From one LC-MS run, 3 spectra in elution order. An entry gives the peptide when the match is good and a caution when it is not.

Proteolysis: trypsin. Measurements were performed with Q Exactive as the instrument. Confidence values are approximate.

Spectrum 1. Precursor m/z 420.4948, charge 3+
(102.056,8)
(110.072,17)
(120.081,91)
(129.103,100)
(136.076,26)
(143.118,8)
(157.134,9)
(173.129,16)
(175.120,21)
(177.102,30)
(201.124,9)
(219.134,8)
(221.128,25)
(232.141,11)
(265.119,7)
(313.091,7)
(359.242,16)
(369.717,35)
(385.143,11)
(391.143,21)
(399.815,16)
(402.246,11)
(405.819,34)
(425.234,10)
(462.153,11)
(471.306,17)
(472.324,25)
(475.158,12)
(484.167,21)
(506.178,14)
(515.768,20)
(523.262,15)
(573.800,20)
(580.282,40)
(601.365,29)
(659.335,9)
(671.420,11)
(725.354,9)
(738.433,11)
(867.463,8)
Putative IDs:
#1 TFYSC[+57.0215]TTEGR with a calcium ion in place of two protons (+37.947 Da) (unlocalised) | toss-up
Annotated peaks:
(102.056,8) [unknown]
(110.072,17) [unknown]
(120.081,91) [imm(F)]
(129.103,100) [unknown]
(136.076,26) [imm(Y)]
(143.118,8) [unknown]
(157.134,9) [unknown]
(173.129,16) [unknown]
(175.120,21) [y1]
(177.102,30) [unknown]
(201.124,9) [unknown]
(219.134,8) [unknown]
(221.128,25) [a2]
(232.141,11) [y2]
(265.119,7) [unknown]
(313.091,7) [unknown]
(359.242,16) [unknown]
(369.717,35) [unknown]
(385.143,11) [unknown]
(391.143,21) [unknown]
(399.815,16) [unknown]
(402.246,11) [unknown]
(405.819,34) [unknown]
(425.234,10) [unknown]
(462.153,11) [unknown]
(471.306,17) [unknown]
(472.324,25) [unknown]
(475.158,12) [unknown]
(484.167,21) [unknown]
(506.178,14) [y8++]
(515.768,20) [unknown]
(523.262,15) [unknown]
(573.800,20) [unknown]
(580.282,40) [unknown]
(601.365,29) [unknown]
(659.335,9) [unknown]
(671.420,11) [unknown]
(725.354,9) [unknown]
(738.433,11) [unknown]
(867.463,8) [unknown]

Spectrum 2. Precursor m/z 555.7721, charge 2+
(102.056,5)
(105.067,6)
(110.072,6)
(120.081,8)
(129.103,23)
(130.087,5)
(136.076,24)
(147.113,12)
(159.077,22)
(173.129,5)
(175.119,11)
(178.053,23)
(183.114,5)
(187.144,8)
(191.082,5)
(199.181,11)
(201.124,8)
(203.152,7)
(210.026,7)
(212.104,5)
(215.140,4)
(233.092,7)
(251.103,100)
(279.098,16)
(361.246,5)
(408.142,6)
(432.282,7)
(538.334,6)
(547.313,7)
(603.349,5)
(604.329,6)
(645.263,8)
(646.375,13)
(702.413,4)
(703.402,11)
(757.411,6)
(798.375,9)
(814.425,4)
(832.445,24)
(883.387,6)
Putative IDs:
#1 DYEVD[+57.0215]ATLK | likely
#2 DYE[+57.0215]VDATLK | long shot
Positional isomers that this scan does not fully resolve.
Annotated peaks (best match):
(102.056,5) [imm(E)]
(105.067,6) [unknown]
(110.072,6) [unknown]
(120.081,8) [unknown]
(129.103,23) [y1-H2O]
(130.087,5) [y1-NH3]
(136.076,24) [imm(Y)]
(147.113,12) [y1]
(159.077,22) [unknown]
(173.129,5) [unknown]
(175.119,11) [unknown]
(178.053,23) [unknown]
(183.114,5) [unknown]
(187.144,8) [internal-TL-CO]
(191.082,5) [unknown]
(199.181,11) [unknown]
(201.124,8) [unknown]
(203.152,7) [unknown]
(210.026,7) [unknown]
(212.104,5) [unknown]
(215.140,4) [internal-TL]
(233.092,7) [unknown]
(251.103,100) [a2]
(279.098,16) [b2]
(361.246,5) [y3]
(408.142,6) [b3]
(432.282,7) [y4]
(538.334,6) [unknown]
(547.313,7) [unknown]
(603.349,5) [unknown]
(604.329,6) [y5]
(645.263,8) [unknown]
(646.375,13) [unknown]
(702.413,4) [unknown]
(703.402,11) [y6]
(757.411,6) [unknown]
(798.375,9) [unknown]
(814.425,4) [y7-H2O]
(832.445,24) [y7]
(883.387,6) [unknown]

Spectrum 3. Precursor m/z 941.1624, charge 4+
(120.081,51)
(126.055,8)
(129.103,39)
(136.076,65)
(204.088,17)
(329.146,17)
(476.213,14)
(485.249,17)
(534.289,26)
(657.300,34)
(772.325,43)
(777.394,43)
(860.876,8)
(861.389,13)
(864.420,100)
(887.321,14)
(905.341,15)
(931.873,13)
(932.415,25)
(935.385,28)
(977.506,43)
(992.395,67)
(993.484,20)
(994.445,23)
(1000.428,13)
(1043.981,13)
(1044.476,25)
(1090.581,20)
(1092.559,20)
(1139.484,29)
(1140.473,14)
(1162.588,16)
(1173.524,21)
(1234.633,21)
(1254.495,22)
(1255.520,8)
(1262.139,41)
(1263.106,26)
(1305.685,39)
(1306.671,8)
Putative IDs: unidentified